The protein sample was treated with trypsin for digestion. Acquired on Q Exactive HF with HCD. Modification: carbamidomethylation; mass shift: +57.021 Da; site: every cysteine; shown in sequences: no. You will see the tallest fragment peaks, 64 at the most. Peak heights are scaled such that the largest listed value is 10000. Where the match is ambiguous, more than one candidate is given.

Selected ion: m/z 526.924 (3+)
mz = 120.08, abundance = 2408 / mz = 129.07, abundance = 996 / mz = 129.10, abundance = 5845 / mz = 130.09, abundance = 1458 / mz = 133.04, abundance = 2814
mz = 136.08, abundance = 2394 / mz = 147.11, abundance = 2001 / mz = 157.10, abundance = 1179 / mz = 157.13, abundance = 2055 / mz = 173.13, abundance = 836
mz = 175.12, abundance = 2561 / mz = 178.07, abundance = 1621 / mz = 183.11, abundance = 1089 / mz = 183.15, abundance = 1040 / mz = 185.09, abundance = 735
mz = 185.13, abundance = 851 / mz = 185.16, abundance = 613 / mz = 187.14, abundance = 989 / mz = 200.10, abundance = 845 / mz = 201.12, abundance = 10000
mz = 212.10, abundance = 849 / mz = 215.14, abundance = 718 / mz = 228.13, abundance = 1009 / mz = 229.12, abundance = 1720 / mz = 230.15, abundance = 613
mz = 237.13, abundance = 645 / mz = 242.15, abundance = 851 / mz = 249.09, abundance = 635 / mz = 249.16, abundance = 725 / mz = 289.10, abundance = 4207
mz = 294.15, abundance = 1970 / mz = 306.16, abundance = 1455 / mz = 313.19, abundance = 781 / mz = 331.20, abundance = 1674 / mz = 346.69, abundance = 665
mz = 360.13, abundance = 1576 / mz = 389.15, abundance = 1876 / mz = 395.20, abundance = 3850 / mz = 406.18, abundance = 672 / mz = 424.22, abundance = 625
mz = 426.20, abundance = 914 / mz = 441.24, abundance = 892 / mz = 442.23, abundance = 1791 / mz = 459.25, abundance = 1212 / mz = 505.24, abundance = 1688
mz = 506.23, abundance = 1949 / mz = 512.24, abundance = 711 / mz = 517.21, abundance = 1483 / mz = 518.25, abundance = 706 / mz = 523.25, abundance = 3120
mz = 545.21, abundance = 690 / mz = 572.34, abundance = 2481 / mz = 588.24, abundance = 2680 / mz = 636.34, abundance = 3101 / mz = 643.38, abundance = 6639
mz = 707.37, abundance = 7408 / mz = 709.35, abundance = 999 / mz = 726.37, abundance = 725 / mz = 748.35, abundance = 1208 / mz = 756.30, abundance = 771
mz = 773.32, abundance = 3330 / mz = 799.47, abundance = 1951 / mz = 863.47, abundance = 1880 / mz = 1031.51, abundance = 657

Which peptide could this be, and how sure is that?
DLCQAQGVALQTM(ox)K
Confidence in the match: 99%

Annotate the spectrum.
mz,ion
129.10,y1-H2O
130.09,y1-NH3
133.04,imm C(cam)
147.11,y1
157.10,int(GV)
157.13,int(AL-CO)
185.13,int(AL)
200.10,int(QA)
201.12,a2
228.13,int(GVA)
229.12,b2
230.15,y2-CH4SO
242.15,int(LQ)
249.09,int(TM(ox))
289.10,int(CQ)
294.15,y2
313.19,int(ALQ)
331.20,y3-CH4SO
360.13,int(CQA)
389.15,b3
395.20,y3
459.25,y4-CH4SO
505.24,y4-H2O
506.23,y4-NH3
517.21,b4
523.25,y4
572.34,y5-CH4SO
588.24,b5
636.34,y5
643.38,y6-CH4SO
707.37,y6
756.30,b7-NH3
773.32,b7
799.47,y8-CH4SO
863.47,y8

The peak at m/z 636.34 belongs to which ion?
Assignment for m/z 636.34: y5, i.e. the last 5 residues (LQTMK), charge 1+.

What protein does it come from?
Alpha-fetoprotein (AFP, P02771), residues 536 to 549.

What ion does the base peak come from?
The ion a2 accounts for m/z 201.12: the first 2 residues (DL), charge 1+, minus CO.